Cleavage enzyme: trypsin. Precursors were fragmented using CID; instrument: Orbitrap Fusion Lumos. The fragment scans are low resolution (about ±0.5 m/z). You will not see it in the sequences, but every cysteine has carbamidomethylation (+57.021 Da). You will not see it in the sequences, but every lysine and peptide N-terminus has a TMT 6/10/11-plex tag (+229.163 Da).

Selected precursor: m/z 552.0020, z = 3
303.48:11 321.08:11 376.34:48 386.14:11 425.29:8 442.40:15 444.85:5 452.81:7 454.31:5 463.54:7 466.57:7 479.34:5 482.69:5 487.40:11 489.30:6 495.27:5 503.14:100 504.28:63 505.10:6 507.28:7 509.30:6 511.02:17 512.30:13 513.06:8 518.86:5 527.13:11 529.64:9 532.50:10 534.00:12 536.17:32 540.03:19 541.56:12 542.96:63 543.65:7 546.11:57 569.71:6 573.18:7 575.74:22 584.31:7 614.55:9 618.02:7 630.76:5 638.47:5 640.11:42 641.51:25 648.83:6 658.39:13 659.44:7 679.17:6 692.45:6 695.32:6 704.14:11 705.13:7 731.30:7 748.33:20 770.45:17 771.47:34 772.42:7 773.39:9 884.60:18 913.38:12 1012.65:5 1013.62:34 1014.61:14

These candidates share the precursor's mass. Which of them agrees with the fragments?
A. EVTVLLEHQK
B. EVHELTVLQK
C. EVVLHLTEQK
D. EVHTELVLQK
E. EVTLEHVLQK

Answer: A
The number of matched b and y ions is 14 for A, 6 for B, 6 for C, 7 for D and 6 for E.

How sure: 0.99
What each peak is: 376.34 -> y1; 386.14 -> b5++ or y4++; 442.40 -> y5++; 487.40 -> y2-NH3; 507.28 -> b7++; 546.11 -> parent-H2O+++; 575.74 -> b8++; 640.11 -> b9++; 641.51 -> y3; 658.39 -> b4; 659.44 -> b4 iso1; 770.45 -> y4; 771.47 -> b5; 772.42 -> b5 iso1; 884.60 -> b6; 1013.62 -> b7; 1014.61 -> b7 iso1